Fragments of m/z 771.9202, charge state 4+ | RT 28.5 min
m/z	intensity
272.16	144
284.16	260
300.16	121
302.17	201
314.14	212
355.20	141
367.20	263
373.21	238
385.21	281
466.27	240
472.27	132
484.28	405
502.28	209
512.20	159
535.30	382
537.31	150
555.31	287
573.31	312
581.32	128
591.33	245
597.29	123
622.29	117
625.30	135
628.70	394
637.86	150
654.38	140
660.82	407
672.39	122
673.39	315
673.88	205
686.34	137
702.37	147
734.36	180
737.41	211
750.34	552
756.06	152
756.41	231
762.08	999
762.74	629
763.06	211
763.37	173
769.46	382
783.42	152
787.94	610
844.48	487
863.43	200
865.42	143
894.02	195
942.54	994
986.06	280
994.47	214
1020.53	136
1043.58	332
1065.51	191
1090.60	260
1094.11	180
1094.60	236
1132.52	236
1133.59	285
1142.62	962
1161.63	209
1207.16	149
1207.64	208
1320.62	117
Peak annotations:
535.30  y5
1090.60  y10
1161.63  y11
581.32  y11++
637.86  y12++
673.39  y13++
737.41  y14++
787.94  y15++
844.48  y16++
894.02  y17++
942.54  y18++
628.70  y18+++
986.06  y19++
1043.58  y20++
1142.62  y22++
762.08  y22+++
302.17  b3
672.39  b7
284.16  b3-H2O
385.21  b4-H2O
484.28  b5-H2O
555.31  b6-H2O
654.38  b7-H2O
783.42  b8-H2O
272.16  int TVA
300.16  int AVE
314.14  int PTD
373.21  int TTVA
597.29  int PTDSPV
Candidate peptides:
1. SITTVAVEPTDSPVITQALAGQEIKPGPHK, 99%
Modifications: none | Elemental formula: C136H226N36O45 | Calculated mass: 3083.6503 Da | Matched intensity: 55% | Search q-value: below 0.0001 | Precursor neutral mass: 3083.652 Da | Order taken from the database: S1-T3, T4-V7, P9-T10, G21-K25, P26-K30

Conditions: The enzyme used for digestion was trypsin. MS instrument: Orbitrap Exploris 480 | fragmentation: HCD.